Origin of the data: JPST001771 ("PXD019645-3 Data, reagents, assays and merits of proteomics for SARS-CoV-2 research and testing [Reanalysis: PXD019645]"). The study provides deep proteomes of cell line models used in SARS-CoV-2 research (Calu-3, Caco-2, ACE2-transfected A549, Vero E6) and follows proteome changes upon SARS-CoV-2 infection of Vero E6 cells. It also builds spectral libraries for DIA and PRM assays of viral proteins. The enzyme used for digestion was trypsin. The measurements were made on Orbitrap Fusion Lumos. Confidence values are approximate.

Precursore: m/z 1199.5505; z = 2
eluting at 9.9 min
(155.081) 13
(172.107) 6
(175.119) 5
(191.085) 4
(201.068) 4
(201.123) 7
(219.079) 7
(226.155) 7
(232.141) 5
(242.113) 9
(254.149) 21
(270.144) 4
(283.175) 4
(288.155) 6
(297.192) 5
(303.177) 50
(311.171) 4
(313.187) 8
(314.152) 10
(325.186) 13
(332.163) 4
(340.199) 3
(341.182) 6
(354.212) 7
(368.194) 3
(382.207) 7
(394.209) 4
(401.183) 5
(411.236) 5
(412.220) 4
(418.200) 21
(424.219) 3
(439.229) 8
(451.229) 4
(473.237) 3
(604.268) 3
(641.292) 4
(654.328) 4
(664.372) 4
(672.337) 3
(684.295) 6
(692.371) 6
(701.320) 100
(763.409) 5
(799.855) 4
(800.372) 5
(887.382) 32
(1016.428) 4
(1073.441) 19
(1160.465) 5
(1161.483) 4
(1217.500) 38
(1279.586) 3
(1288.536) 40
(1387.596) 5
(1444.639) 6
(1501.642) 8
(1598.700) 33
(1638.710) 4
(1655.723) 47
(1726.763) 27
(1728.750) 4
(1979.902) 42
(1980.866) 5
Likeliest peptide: MSISPGVAGPGGVAGSGEGEPGEDAGR (firm)
Elemental formula: C97H156N30O39S
Calculated mass: 2397.0867 Da
Share of listed intensity explained: 85%
Bond coverage: 20 of 26
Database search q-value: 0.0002
Residues whose order the peaks leave open: M1-S2, P5-V7, G15-S16, G19-E20, G22-E23
Assignments:
701.320	y7
303.177	y3
1655.723	y19
1979.902	y23
1288.536	y14
1217.500	y13
1598.700	y18
887.382	y9
1726.763	y20
418.200	y4
254.149	internal PGV
1073.441	y11
155.081	internal PG
325.186	internal PGVA
314.152	b3-H2O
242.113	internal SPG
439.229	internal PGGVAG
1501.642	y17
382.207	internal PGVAG
219.079	b2
201.123	internal SI
684.295	y7-NH3
1444.639	y16
341.182	internal SPGV
288.155	internal SIS
232.141	y2
175.119	y1
1387.596	y15
401.183	b4-H2O
270.144	internal SIS-H2O
799.855	y18^2
1016.428	y10
1638.710	y19-NH3
654.328	b7-H2O
201.068	b2-H2O
332.163	b3
311.171	internal PGGV
191.085	a2
672.337	b7
604.268	y6